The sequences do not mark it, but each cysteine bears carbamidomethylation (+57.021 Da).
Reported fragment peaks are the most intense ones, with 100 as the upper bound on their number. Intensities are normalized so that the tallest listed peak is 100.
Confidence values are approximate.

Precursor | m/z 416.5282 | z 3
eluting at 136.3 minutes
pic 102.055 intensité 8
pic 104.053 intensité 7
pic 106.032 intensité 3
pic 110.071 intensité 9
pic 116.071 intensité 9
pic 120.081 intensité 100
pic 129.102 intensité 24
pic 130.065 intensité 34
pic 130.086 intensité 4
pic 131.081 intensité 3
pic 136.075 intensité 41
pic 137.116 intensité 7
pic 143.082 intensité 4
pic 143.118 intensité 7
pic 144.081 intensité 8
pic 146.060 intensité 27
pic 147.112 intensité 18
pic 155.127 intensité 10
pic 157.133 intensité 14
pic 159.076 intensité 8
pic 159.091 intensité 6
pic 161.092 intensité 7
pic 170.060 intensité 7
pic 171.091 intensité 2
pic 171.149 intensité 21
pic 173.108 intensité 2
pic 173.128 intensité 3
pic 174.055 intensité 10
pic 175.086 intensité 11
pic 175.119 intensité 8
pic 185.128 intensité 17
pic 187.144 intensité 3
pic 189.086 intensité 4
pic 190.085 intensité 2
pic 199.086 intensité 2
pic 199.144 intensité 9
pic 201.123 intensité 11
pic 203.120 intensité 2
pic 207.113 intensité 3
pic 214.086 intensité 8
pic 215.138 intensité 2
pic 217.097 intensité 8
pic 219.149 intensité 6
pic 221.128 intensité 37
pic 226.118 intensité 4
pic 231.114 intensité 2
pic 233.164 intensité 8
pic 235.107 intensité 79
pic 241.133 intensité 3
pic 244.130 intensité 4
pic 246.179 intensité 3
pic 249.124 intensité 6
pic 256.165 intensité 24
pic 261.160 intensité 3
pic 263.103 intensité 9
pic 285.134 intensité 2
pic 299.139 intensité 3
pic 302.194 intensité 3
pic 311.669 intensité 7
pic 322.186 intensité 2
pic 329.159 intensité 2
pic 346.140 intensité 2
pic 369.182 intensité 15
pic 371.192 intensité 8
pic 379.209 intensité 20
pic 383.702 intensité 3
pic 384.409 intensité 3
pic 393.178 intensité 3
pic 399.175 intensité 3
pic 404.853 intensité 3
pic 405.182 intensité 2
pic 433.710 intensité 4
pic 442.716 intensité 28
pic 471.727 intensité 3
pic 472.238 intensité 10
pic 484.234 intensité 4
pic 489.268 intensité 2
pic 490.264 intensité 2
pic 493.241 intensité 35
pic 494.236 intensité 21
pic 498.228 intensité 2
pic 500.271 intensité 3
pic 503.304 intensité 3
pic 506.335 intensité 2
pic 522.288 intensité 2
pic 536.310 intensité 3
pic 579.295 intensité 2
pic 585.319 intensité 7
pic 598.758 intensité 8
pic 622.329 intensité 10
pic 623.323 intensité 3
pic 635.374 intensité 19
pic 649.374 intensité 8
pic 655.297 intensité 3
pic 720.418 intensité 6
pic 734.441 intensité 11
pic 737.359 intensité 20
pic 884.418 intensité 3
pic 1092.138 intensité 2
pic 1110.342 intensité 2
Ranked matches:
- DFTFN(deam)KDGFR, probability 99%
Formula: C57H78N14O18
Calculated monoisotopic mass: 1246.5619 Da
Error: +0.7 ppm
Order not shown by the fragments: D1-F2
Peaks accounted for:
F immonium: 120.081
a2: 235.107
y8^2+: 493.241
y7^2+: 442.716
y4: 494.236
y6: 737.359
y3: 379.209
y6^2+: 369.182
y5: 622.329
b2: 263.103
y1: 175.119
y5^2+: 311.669
y8-H2O^2+: 484.234
y7-H2O^2+: 433.710
y7: 884.418
y2: 322.186
b3-H2O: 346.140

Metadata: The sample originates from Homo sapiens. Experimental condition: material: FFPE prostate tissue; method: super-SILAC spike-in, SAX fractionation, Q Exactive. The peptides come from proteins digested with trypsin. The data were collected using HCD fragmentation.